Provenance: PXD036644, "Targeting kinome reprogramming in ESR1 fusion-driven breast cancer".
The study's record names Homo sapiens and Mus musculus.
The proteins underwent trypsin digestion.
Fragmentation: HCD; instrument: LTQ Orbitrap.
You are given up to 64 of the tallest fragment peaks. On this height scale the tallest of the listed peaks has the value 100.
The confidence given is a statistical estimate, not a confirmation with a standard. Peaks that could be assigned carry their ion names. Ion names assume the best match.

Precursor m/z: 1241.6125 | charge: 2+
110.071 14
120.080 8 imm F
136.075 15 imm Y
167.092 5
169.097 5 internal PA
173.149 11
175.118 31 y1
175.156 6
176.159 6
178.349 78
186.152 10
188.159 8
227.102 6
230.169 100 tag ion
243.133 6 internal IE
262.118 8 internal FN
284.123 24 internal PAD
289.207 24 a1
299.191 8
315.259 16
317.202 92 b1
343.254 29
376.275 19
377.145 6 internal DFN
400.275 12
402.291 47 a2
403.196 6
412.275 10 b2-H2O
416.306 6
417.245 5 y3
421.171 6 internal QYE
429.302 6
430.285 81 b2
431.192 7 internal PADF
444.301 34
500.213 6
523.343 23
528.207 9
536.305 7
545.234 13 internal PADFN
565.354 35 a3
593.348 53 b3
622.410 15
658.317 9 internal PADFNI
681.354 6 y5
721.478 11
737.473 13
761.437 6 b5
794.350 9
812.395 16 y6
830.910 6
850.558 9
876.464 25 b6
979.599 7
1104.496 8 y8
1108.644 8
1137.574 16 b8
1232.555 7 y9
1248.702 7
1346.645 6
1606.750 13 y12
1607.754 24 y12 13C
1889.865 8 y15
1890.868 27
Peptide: [TMT6plex]-SLYPADFNIQYEMYTIER
Confidence in the match: high
Mass error: +0.6 ppm
Share of listed intensity explained: 62%
Cleavages seen: 12 of 17
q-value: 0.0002